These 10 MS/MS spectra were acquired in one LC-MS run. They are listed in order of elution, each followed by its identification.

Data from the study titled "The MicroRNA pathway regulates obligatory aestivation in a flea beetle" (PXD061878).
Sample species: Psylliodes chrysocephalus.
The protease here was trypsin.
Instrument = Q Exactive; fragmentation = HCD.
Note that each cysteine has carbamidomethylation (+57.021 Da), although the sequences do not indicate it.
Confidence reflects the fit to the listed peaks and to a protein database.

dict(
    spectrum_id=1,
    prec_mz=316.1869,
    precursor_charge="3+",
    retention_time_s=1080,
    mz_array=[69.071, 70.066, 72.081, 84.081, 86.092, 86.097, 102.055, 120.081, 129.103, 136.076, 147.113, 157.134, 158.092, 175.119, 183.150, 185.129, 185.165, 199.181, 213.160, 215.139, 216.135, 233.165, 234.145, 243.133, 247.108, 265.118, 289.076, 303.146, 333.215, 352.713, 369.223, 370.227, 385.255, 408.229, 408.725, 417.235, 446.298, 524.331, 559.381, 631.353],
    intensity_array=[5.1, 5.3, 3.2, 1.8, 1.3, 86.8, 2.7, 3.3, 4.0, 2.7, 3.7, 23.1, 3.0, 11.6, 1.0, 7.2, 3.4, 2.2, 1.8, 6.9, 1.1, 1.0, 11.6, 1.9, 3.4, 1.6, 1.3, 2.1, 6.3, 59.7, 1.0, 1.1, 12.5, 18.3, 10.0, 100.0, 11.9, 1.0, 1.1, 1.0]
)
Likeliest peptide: IEYRPIR
Confidence: probable
Molecular formula: C43H71N13O11; From protein: Pyruvate carboxylase (PSYICH_LOCUS11609, A0A9P0CYZ9); Residues: 26-32; Order not fixed by the main ion series: Y3-R4, P5-I6
Peak assignments:
175.119: y1
385.255: y3
352.713: y5^2
417.235: y6^2
243.133: b2
158.092: y1-17
524.331: y4-17
408.229: y6-18^2
408.725: y6-17^2
215.139: a2
70.066: Imm-P
86.097: Imm-L/I
102.055: Imm-E
136.076: Imm-Y

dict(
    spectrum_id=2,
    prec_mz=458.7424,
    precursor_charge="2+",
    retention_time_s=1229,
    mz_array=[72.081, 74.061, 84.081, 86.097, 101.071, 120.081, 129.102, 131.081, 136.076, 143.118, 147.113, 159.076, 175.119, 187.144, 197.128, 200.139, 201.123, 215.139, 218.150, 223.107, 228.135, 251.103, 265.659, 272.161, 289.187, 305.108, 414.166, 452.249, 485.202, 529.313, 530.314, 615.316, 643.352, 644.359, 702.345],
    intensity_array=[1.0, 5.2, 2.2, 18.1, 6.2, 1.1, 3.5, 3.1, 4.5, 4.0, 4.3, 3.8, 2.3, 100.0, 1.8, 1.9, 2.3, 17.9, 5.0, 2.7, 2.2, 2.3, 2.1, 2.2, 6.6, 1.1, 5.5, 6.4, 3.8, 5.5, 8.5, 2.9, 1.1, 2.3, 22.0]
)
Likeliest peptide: TLSYYAAK
Confidence: confident
Molecular formula: C43H65N9O13; From protein: Glycoside hydrolase family protein 48 (PSYICH_LOCUS14187, A0A9P0DCZ3); Residues: 515-522; Order not fixed by the main ion series: T1-L2
Peak assignments:
147.113: y1
218.150: y2
289.187: y3
452.249: y4
615.316: y5
702.345: y6
215.139: b2
129.102: y1-18
200.139: y2-18
201.123: y2-17
272.161: y3-17
197.128: b2-18
74.061: a1
187.144: a2
223.107: internal SY-28
251.103: internal SY
414.166: internal SYY
485.202: internal SYYA
84.081: Imm-K-17
86.097: Imm-L/I
136.076: Imm-Y

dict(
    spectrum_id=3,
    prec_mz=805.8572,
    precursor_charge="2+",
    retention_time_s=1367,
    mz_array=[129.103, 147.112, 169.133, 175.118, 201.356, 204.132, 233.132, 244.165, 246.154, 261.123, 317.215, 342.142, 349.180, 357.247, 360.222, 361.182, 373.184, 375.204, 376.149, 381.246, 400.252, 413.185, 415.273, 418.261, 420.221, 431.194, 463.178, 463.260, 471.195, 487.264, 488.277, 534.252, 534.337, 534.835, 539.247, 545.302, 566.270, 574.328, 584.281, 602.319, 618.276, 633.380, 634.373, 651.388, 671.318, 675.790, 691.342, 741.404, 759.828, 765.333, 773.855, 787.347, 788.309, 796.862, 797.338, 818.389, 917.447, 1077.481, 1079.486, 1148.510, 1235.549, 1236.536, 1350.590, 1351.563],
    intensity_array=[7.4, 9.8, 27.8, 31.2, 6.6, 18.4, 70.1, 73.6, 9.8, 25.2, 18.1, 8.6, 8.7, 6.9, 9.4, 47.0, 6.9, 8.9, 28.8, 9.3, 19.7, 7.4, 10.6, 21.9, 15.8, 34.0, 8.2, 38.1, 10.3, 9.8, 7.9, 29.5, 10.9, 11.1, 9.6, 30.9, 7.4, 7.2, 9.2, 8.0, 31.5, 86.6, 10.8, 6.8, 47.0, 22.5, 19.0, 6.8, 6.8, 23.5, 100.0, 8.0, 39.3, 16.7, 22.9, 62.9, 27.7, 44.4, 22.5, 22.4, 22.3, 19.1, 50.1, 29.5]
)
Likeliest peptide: M[+15.9949]IDSACVFHNASSR
Confidence: confident
Molecular formula: C65H103N21O23S2; From protein: Uncharacterized protein (PSYICH_LOCUS665, A0A9P0CKB1); Residues: 584-597; Order not fixed by the main ion series: M1-I2
Peak assignments:
175.118: y1
349.180: y3
420.221: y4
534.252: y5
671.318: y6
818.389: y7
917.447: y8
1077.481: y9
539.247: y9^2
1148.510: y10
1235.549: y11
618.276: y11^2
1350.590: y12
675.790: y12^2
261.123: b2
376.149: b3
463.178: b4
233.132: a2
773.855: precursor-64^2
796.862: precursor-18^2
797.338: precursor-17^2

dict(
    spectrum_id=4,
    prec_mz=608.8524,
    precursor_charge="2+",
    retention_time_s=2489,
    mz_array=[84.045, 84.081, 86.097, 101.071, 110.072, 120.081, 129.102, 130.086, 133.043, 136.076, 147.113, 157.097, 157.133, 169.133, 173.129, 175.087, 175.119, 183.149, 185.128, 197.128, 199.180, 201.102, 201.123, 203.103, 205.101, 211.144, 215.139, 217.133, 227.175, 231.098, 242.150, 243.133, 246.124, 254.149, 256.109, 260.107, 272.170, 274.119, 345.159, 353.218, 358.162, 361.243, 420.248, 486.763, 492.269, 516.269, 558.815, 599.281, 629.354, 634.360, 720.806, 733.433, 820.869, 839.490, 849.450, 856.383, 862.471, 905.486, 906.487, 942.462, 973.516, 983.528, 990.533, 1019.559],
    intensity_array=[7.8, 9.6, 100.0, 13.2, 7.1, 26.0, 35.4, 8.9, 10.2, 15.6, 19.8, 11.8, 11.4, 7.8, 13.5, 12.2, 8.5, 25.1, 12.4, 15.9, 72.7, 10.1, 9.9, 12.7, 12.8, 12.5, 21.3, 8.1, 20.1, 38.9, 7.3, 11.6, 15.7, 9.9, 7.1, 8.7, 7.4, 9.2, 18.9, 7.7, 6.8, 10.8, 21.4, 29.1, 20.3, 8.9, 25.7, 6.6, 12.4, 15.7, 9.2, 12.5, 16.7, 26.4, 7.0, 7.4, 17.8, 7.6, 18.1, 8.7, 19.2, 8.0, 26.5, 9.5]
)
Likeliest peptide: IIQEVCITIK
Confidence: confident
Molecular formula: C54H97N13O16S; From protein: Myosin light chain kinase, smooth muscle (PSYICH_LOCUS3362, A0A9P0G9M1); Residues: 1133-1142; Order not fixed by the main ion series: C6-I7, T8-I9
Peak assignments:
147.113: y1
361.243: y3
634.360: y5
733.433: y6
862.471: y7
990.533: y8
227.175: b2
129.102: y1-18
130.086: y1-17
486.763: y8-18^2
199.180: a2
84.045: Imm-E-18
84.081: Imm-K-17
86.097: Imm-L/I
101.071: Imm-Q
133.043: Imm-C(cam)

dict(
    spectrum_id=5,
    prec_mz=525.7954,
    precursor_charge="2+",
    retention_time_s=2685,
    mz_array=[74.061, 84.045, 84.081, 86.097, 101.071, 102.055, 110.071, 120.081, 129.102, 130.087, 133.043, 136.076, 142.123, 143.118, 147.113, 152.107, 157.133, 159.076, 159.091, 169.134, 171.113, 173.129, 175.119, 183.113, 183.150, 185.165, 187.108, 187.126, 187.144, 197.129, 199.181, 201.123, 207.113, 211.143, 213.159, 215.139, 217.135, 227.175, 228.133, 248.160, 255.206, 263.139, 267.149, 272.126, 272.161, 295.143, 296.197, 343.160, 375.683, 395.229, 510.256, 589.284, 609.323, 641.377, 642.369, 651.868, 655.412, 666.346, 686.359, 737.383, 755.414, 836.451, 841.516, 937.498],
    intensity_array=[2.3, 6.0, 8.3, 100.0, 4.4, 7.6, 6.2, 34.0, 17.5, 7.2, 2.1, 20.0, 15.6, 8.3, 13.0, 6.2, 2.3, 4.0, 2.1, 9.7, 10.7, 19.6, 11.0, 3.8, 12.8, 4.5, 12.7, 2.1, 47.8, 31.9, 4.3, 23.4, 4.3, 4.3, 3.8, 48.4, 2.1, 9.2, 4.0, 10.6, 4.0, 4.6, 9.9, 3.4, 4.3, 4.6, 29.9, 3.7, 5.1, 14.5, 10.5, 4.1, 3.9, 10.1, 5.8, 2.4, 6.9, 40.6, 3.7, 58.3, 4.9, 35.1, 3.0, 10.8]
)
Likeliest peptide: LTVAGVDFTK
Confidence: confident
Molecular formula: C48H79N11O15; From protein: Xylulose kinase (PSYICH_LOCUS7459, A0A9P0CWN6); Residues: 84-93; Order not fixed by the main ion series: none
Peak assignments:
147.113: y1
248.160: y2
395.229: y3
510.256: y4
609.323: y5
666.346: y6
737.383: y7
836.451: y8
937.498: y9
215.139: b2
129.102: y1-18
130.087: y1-17
197.129: b2-18
296.197: b3-18
187.144: a2
143.118: internal VA-28
171.113: internal VA
173.129: internal TV-28
183.113: internal TV-18
201.123: internal TV
228.133: internal VAG
272.126: internal GVD
272.161: internal TVA
343.160: internal AGVD
74.061: Imm-T
84.081: Imm-K-17
86.097: Imm-L/I
120.081: Imm-F

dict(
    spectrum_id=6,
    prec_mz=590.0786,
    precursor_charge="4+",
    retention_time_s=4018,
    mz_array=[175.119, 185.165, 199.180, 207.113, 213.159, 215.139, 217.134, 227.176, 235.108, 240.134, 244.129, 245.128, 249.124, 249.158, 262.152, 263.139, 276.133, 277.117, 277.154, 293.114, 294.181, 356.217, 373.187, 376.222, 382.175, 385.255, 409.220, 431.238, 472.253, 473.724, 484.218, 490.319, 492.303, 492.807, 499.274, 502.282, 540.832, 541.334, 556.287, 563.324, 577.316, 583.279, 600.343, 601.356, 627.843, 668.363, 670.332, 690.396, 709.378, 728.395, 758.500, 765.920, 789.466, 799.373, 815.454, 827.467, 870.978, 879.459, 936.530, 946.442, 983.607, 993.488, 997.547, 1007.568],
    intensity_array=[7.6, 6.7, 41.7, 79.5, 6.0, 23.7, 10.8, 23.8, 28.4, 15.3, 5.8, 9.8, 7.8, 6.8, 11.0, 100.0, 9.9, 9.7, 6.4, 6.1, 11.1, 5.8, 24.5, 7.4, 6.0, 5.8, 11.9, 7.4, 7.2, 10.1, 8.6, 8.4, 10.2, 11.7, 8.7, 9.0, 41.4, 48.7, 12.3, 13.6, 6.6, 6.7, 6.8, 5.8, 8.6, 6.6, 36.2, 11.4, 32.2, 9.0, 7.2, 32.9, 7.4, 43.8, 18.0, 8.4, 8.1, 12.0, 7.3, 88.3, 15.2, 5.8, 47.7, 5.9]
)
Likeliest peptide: LIEPFQVLYEKPGELVAHFK
Confidence: confident
Molecular formula: C114H173N25O29; From protein: Peptidase M24 domain-containing protein (PSYICH_LOCUS6878, A0A9P0GDS9); Residues: 300-319; Order not fixed by the main ion series: P4-F5, P12-L15, F19-K20
Peak assignments:
294.181: y2
431.238: y3
502.282: y4
601.356: y5
997.547: y9
499.274: y9^2
563.324: y10^2
627.843: y11^2
709.378: y12^2
765.920: y13^2
815.454: y14^2
227.176: b2
356.217: b3
600.343: b5
728.395: b6
827.467: b7
277.154: y2-17
870.978: y15-17^2
199.180: a2
373.187: internal PFQ
376.222: internal VLY
472.253: internal PFQV

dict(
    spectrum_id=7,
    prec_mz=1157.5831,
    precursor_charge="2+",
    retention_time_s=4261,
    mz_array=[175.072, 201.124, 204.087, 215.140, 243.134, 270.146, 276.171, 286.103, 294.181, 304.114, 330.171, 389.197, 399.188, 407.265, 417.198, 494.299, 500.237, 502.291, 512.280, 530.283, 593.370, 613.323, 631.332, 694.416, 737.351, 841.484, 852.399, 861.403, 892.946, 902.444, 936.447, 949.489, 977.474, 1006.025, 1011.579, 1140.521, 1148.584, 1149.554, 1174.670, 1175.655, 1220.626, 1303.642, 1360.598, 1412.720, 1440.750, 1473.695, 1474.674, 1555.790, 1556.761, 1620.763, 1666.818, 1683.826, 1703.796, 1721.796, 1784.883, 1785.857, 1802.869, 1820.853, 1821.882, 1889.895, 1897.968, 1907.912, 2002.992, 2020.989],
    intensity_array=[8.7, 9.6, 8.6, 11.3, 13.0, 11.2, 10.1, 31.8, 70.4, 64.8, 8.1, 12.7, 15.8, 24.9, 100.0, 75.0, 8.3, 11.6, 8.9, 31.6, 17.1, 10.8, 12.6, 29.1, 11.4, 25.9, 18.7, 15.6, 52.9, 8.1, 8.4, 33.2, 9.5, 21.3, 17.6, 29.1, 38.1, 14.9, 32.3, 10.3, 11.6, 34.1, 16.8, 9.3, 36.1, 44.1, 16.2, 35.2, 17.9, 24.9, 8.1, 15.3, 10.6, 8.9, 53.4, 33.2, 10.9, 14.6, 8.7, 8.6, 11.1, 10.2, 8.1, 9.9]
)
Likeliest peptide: SSELITQDHEYGLFTVSLFK
Confidence: confident
Molecular formula: C106H160N24O34; From protein: V-type proton ATPase subunit C (PSYICH_LOCUS14409, A0A9P0D8M1); Residues: 274-293; Order not fixed by the main ion series: H9-E10, F19-K20
Peak assignments:
294.181: y2
407.265: y3
494.299: y4
593.370: y5
694.416: y6
841.484: y7
1011.579: y9
1174.670: y10
1440.750: y12
1555.790: y13
1683.826: y14
1784.883: y15
892.946: y15^2
1897.968: y16
949.489: y16^2
1006.025: y17^2
175.072: b2
304.114: b3
417.198: b4
530.283: b5
631.332: b6
1140.521: b10
1360.598: b12
1473.695: b13
737.351: b13^2
1620.763: b14
1721.796: b15
861.403: b15^2
1820.853: b16
1907.912: b17
2020.989: b18
276.171: y2-18
1666.818: y14-17
286.103: b3-18
399.188: b4-18
512.280: b5-18
613.323: b6-18
1703.796: b15-18
852.399: b15-18^2
1802.869: b16-18
1889.895: b17-18
2002.992: b18-18
502.291: a5
1148.584: precursor-18^2
201.124: internal TV
215.140: internal IT
243.134: internal EL

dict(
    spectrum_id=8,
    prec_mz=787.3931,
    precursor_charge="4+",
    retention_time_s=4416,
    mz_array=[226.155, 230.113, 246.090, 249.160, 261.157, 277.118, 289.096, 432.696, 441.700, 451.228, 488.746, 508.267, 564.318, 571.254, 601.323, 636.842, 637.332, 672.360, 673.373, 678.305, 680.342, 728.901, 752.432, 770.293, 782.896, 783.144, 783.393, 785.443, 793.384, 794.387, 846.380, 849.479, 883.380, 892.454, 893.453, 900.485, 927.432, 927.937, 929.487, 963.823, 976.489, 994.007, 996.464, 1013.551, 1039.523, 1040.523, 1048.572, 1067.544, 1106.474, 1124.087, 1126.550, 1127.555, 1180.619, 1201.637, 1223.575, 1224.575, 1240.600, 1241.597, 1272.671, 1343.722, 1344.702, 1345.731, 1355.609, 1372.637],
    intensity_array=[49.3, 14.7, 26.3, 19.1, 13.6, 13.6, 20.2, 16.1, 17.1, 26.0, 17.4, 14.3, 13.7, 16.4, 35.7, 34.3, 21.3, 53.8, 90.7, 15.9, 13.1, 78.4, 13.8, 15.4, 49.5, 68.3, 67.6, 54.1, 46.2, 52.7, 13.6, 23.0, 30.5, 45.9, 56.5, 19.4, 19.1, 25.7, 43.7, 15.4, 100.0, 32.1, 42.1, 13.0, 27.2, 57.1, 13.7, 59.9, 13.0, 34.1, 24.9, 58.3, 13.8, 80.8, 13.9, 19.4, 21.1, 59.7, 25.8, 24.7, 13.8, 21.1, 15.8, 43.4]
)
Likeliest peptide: QEDDGNKLIFECQLLAAPKPEIEWFR
Confidence: confident
Molecular formula: C142H216N36O43S; From protein: non-specific serine/threonine protein kinase (PSYICH_LOCUS4557, A0A9P0CR31); Residues: 19-44; Order not fixed by the main ion series: Q1-E2, D3-K7, P18-K19, P20-E23, W24-R26
Peak assignments:
508.267: y3
976.489: y7
488.746: y7^2
1201.637: y9
601.323: y9^2
1272.671: y10
636.842: y10^2
1343.722: y11
672.360: y11^2
728.901: y12^2
785.443: y13^2
849.479: y14^2
929.487: y15^2
994.007: y16^2
1067.544: y17^2
1124.087: y18^2
1180.619: y19^2
963.823: y24^3
770.293: b7-17
883.380: b8-17
441.700: b8-18^2
996.464: b9-17
230.113: a2
782.896: precursor-18^4
783.144: precursor-17^4
226.155: internal PK
261.157: internal IF
277.118: internal FE
289.096: internal CQ
783.393: precursor-17^4 iso1

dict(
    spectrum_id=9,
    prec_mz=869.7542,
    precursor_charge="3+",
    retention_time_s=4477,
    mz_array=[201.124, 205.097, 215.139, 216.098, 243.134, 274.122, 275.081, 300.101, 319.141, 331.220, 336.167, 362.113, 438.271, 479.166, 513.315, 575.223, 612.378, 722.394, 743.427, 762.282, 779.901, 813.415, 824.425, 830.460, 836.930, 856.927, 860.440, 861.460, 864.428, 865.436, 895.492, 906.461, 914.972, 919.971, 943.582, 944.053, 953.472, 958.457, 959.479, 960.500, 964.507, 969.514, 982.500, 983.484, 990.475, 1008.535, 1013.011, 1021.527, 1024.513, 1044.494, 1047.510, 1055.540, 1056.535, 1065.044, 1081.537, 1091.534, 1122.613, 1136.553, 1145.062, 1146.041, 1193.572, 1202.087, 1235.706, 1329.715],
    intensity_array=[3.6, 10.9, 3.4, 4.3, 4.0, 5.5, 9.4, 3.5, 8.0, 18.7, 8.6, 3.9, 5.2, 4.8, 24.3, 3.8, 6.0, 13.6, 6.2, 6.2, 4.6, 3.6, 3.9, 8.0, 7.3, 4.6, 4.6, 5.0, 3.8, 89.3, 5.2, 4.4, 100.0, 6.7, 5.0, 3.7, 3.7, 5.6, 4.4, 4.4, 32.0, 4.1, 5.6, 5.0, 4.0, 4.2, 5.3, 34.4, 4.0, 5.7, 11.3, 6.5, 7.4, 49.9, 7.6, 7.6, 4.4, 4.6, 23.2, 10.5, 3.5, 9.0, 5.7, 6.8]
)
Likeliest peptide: GFNCSNVVGNDVVQMLNEAIDRR
Confidence: confident
Molecular formula: C107H175N35O37S2; From protein: Phosphotransferase (PSYICH_LOCUS10601, A0A9P0GGU0); Residues: 170-192; Order not fixed by the main ion series: G1-F2, V12-D21
Peak assignments:
331.220: y2
722.394: y12^2
779.901: y13^2
836.930: y14^2
865.436: y15^2
914.972: y16^2
964.507: y17^2
1021.527: y18^2
1065.044: y19^2
1145.062: y20^2
1202.087: y21^2
205.097: b2
319.141: b3
479.166: b4
969.514: y8-17
856.927: y15-17^2
906.461: y16-17^2
1013.011: y18-17^2
1056.535: y19-17^2
1136.553: y20-17^2
1193.572: y21-17^2
762.282: b7-17
275.081: internal NC
362.113: internal NCS

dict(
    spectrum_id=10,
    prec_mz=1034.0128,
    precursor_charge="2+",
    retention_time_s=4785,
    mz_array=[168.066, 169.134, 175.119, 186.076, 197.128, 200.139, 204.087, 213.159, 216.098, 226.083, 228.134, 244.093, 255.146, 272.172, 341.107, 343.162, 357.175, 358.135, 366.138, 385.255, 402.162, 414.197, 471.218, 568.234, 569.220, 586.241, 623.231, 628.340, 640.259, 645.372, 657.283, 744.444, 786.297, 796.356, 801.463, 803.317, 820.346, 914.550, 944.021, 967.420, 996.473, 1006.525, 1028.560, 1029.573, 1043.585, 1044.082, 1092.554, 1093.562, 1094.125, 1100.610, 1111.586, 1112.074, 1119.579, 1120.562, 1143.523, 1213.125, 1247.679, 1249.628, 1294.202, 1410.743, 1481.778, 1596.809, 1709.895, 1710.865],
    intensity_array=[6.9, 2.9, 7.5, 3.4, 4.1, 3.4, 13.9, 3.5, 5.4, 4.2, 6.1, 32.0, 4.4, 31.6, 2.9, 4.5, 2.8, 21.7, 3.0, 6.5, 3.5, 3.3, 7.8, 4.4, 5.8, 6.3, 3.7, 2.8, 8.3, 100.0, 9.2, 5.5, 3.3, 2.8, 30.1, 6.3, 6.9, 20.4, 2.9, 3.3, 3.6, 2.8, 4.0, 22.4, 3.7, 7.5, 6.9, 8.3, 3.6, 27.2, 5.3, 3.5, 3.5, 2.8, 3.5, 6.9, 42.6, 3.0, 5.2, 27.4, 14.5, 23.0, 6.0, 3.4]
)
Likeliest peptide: NENLDAYFADIGVPYIPR
Confidence: confident
Molecular formula: C95H139N23O29; From protein: Lipocalin/cytosolic fatty-acid binding domain-containing protein (PSYICH_LOCUS2060, A0A9P0CI40); Residues: 13-30; Order not fixed by the main ion series: N1-E2, P14-Y15
Peak assignments:
175.119: y1
272.172: y2
385.255: y3
645.372: y5
744.444: y6
801.463: y7
914.550: y8
1029.573: y9
1100.610: y10
1247.679: y11
1410.743: y12
1481.778: y13
1596.809: y14
1709.895: y15
244.093: b2
358.135: b3
471.218: b4
586.241: b5
657.283: b6
820.346: b7
967.420: b8
255.146: y2-17
628.340: y5-17
226.083: b2-18
341.107: b3-17
568.234: b5-18
569.220: b5-17
640.259: b6-17
803.317: b7-17
216.098: a2
169.134: internal VP-28
197.128: internal VP
200.139: internal NL-28
228.134: internal NL
343.162: internal NLD
357.175: internal ENL
414.197: internal NLDA